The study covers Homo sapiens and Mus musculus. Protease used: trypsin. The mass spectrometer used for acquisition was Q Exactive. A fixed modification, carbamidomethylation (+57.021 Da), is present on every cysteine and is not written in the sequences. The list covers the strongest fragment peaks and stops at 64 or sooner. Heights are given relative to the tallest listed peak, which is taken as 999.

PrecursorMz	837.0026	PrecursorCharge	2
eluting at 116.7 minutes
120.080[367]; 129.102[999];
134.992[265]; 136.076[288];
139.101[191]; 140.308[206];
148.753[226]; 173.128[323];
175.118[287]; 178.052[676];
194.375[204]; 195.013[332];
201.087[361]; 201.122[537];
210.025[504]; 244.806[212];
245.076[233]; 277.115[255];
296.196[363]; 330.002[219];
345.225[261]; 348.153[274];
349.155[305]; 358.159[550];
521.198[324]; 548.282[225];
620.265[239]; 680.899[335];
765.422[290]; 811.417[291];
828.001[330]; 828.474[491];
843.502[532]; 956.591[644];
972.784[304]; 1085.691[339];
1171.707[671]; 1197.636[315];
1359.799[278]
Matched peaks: a2 (173.128), y1 (175.118), b2 (201.122), b3-H2O (296.196), y3 (345.225), prec-H2O^2 (828.001), prec-NH3^2 (828.474), y8 (843.502), y9 (956.591), y11 (1171.707), y13 (1359.799)
ID: LSLSTSKLNSLAIGLR - highly likely, 90%
Mods: none | Elemental formula: C73H133N21O23 | Precursor error: +1.4 ppm | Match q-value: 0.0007 | Measured neutral mass: 1671.991 Da | Order taken from the database: L1-S2, S4-T5, S6-K7, N9-I13, G14-L15